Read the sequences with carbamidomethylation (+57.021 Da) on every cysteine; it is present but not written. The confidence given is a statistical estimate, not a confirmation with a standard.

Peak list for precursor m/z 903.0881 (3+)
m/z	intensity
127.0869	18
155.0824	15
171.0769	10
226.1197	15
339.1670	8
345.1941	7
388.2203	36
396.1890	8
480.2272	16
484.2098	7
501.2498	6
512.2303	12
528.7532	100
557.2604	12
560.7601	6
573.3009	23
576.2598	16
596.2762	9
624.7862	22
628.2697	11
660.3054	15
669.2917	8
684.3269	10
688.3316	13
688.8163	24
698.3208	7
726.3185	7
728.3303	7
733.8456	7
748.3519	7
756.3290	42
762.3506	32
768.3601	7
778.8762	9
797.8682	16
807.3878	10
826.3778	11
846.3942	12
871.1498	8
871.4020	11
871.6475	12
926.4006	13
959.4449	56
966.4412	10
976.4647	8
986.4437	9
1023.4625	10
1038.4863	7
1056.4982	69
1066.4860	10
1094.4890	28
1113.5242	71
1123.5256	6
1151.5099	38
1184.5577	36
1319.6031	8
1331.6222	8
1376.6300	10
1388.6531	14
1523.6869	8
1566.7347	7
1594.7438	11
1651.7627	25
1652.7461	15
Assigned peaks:
388.2203	y4
573.3009	y6 +GQ
688.3316	y7 +D
846.3942	y9 +GT
959.4449	y10 +P[Oxidation]
480.2272	y10++
1056.4982	y11 +P
528.7532	y11++
1113.5242	y12 +G
557.2604	y12++
1184.5577	y13 +A
1331.6222	y14 +F
1388.6531	y15 +G
778.8762	y17++ +PA
807.3878	y18++ +G
976.4647	y22++
756.3290	b8
926.4006	b10 +P[Oxidation]G
1023.4625	b11 +P
512.2303	b11++
1094.4890	b12 +A
1151.5099	b13 +G
576.2598	b13++
624.7862	b14++ +P
1319.6031	b15 +A
660.3054	b15++
1376.6300	b16 +G
688.8163	b16++
1523.6869	b17 +F
762.3506	b17++
1594.7438	b18 +A
797.8682	b18++
1651.7627	b19 +G
826.3778	b19++
1038.4863	y11-H2O
728.3303	a8
1566.7347	a18
127.0869	int(GP-CO)
155.0824	int(GP)
171.0769	int(P[Oxidation]G)
226.1197	int(GPA)
339.1670	int(P[Oxidation]GPA)
396.1890	int(P[Oxidation]GPAG)
501.2498	int(PAGFAG)
628.2697	int(P[Oxidation]GDRGE)
Candidate peptides: {"GAP[Oxidation]GDRGEP[Oxidation]GPAGPAGFAGPP[Oxidation]GTDGQP[Oxidation]GAK": "uncertain, 55%", "another sequence or form": "uncertain, 45%"}

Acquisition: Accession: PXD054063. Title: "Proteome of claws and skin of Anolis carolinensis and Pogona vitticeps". Species listed for the study: Anolis carolinensis and Pogona vitticeps. Conditions of this sample: material: back skin. The proteins underwent trypsin digestion. The fragmentation method was HCD, and the measurements were made on Orbitrap Exploris 480.